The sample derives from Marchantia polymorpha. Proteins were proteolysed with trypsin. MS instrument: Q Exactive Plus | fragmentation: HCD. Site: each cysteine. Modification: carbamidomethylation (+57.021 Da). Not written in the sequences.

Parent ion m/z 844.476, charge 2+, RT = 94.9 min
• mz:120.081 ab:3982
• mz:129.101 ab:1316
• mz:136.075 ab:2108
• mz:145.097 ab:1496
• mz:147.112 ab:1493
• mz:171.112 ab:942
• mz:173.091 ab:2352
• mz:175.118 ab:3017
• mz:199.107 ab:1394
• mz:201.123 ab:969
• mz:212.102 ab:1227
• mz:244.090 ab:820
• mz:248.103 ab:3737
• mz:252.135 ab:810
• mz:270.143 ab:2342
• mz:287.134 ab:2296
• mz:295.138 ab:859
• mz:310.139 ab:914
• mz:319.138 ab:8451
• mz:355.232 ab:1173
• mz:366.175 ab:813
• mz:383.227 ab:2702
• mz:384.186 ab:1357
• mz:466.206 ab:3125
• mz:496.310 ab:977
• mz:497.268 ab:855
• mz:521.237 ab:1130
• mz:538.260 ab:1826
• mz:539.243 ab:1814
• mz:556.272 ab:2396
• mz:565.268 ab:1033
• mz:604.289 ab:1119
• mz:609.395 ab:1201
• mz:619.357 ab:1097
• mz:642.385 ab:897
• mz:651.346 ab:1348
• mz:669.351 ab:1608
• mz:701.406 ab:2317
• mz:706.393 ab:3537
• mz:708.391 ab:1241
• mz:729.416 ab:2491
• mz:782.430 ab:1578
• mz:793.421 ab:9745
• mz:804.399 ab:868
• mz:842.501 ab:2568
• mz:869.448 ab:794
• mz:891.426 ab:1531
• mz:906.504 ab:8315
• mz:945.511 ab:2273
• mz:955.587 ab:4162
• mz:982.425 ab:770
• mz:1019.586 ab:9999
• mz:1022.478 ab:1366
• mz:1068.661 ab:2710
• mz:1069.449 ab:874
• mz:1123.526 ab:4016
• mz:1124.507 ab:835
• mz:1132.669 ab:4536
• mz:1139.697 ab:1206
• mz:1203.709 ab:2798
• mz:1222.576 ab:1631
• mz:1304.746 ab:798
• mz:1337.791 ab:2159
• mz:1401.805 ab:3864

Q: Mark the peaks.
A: 175.118 is y1 | 619.357 is y5 | 706.393 is y6 | 793.421 is y7 | 906.504 is y8 | 1019.586 is y9 | 1132.669 is y10 | 1203.709 is y11 | 1304.746 is y12 | 1401.805 is y13 | 701.406 is y13^2+ | 173.091 is b2 | 287.134 is b3 | 384.186 is b4 | 556.272 is b6 | 669.351 is b7 | 782.430 is b8 | 642.385 is y6-64 | 729.416 is y7-64 | 842.501 is y8-64 | 955.587 is y9-64 | 366.175 is b4-18 | 538.260 is b6-18 | 539.243 is b6-17 | 651.346 is b7-18 | 145.097 is a2 | 171.112 is internal PT-28 | 199.107 is internal PT | 201.123 is internal LS | 212.102 is internal NP | 252.135 is internal PTA-18 | 270.143 is internal PTA | 383.227 is internal PTAI | 496.310 is internal PTAIL | 609.395 is internal PTAILL

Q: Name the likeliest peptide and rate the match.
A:
* TANPTAILLSSAM[Oxidation]LLR (almost certain)

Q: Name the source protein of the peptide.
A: Isopropylmalate dehydrogenase-like domain-containing protein (AXG93_1913s1520, A0A176WIK8), residues 327 to 342.

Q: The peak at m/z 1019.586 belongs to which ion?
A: m/z 1019.586 is assigned as y9, that is, the last 9 residues (LLSSAMLLR), charge 1+.

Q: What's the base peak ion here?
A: Identity of m/z 1019.586: y9 - the last 9 residues (LLSSAMLLR), charge 1+.